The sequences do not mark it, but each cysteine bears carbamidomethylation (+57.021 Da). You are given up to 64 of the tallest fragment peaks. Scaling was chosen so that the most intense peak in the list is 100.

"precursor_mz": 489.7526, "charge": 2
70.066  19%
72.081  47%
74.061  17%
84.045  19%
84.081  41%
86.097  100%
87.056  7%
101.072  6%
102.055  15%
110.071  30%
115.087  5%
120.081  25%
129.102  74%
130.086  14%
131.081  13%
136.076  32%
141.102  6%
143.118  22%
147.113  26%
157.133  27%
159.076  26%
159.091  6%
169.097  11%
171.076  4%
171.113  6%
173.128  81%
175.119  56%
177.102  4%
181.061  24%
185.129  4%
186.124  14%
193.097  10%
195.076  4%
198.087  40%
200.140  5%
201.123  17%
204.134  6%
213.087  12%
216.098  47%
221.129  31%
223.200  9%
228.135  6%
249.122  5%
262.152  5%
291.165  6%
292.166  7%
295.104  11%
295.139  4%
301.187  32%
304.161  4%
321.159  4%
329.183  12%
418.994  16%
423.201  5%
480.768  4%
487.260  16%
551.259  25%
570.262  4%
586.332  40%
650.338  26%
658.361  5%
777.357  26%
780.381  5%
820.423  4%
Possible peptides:
1. TGGIVQTM[Oxidation]R, probability 90%
Theoretical neutral mass: 977.4964 Da
Error: -5.9 ppm
Explained intensity: 44%
Bonds covered: 6 of 8
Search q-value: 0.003
Protein match: Elongation factor 2 (BJF96_g2398, A0A2J8CTE7)
Organism: Verticillium dahliae
What each peak is:
y_1: 175.119
y_3: 423.201
y_4: 551.259
y_5: 650.338
y_7: 820.423
b_2: 159.076
b_3: 216.098
b_4: 329.183
y_4-CH4SO: 487.260
y_5-CH4SO: 586.332
b_3-H2O: 198.087
a_1: 74.061
a_2: 131.081
a_4: 301.187
int. GGI: 228.135
imm(V): 72.081
imm(Q-NH3): 84.045
imm(L/I): 86.097
imm(Q): 101.072

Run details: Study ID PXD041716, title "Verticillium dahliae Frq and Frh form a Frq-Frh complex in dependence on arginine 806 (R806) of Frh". The origin of the sample is Verticillium dahliae JR2. Conditions of this sample: strain: JR2; material: mycelium; medium: simulated xylem medium; time: 2 days; extract: GFP pull-down eluate. The proteins had been digested by trypsin. Spectra were acquired on Q Exactive HF. Note that fragments of known charge are reported as if singly charged.